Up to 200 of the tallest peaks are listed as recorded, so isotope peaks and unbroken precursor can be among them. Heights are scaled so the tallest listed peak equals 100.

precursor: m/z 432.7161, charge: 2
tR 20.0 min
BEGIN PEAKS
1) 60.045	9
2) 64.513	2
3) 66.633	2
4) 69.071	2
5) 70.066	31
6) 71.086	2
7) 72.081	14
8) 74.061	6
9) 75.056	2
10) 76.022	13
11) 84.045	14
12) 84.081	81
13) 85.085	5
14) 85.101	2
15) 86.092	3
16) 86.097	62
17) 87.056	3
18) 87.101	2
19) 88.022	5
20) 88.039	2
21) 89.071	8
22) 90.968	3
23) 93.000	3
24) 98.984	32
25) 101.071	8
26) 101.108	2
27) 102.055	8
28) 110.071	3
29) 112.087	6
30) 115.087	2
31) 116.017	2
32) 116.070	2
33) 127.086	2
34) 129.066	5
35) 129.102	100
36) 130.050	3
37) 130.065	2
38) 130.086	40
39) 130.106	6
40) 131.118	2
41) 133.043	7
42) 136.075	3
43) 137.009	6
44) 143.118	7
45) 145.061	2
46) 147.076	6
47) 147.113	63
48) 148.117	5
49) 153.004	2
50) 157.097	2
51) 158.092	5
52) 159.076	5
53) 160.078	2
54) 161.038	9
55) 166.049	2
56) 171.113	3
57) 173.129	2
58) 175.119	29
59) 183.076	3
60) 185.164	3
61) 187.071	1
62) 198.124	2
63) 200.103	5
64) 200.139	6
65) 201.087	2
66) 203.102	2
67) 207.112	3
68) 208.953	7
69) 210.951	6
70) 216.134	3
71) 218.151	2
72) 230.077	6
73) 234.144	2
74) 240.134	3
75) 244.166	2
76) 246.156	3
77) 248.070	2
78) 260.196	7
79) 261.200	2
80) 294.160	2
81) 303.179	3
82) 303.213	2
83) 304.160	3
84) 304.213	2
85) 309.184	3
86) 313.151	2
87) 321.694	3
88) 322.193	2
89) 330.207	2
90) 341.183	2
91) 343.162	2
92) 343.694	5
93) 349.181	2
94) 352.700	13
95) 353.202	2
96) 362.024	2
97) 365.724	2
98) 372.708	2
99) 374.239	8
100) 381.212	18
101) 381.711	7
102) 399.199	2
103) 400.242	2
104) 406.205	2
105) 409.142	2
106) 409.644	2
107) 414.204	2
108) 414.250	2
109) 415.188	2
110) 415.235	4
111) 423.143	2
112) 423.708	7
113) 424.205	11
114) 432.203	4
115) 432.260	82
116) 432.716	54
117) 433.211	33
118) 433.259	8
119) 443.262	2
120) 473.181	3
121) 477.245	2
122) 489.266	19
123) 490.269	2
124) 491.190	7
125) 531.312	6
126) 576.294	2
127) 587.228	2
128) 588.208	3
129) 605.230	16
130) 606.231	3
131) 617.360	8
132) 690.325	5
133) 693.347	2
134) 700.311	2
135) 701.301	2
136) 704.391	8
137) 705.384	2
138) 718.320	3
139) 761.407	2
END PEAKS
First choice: CGSKDNIK
Conf.: 0.99
Modifications: none | Elemental formula: C34H61N11O13S | Calculated monoisotopic mass: 863.4171 Da | Error: +0.6 ppm | Matched intensity: 55% | Bond coverage: 7 of 7 | Neutral mass: 863.418 Da
Annotation: Imm-S = 60.045, a1 = 76.022, Imm-K-NH3 = 84.081, Imm-K-NH3 iso1 = 85.085, Imm-L/I = 86.097, Imm-N = 87.056, Imm-L/I iso1 = 87.101, Imm-D = 88.039, Imm-K = 101.108, y1-H2O = 129.102, y1-NH3 = 130.086, a2 = 133.043, y1 = 147.113, y1 iso1 = 148.117, b2 = 161.038, b3 = 248.070, y2 = 260.196, y2 iso1 = 261.200, y5++ = 309.184, internal DNI = 343.162, y6-H2O++ = 343.694, y6++ = 352.700, y6++ iso1 = 353.202, y3 = 374.239, y7++ = 381.212, y7++ iso1 = 381.711, p-H2O++ = 423.708, p-NH3++ = 424.205, p++ = 432.716, b5-H2O = 473.181, y4 = 489.266, y4 iso1 = 490.269, b5 = 491.190, b6-H2O = 587.228, b6-NH3 = 588.208, b6 = 605.230, b6 iso1 = 606.231, y5 = 617.360, a7 = 690.325, b7-H2O = 700.311, y6 = 704.391, b7 = 718.320, y7 = 761.407

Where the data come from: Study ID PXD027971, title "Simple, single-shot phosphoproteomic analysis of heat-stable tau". Species listed for the study: Macaca mulatta and Rattus norvegicus. Recorded for this sample: material: dorsolateral prefrontal cortex; time: 19.5 years of age; age group: aged, low tau phosphorylation; extract: heat-stable fraction, total lysate (unenriched). Cleavage enzyme: trypsin. Spectrometer: Q Exactive.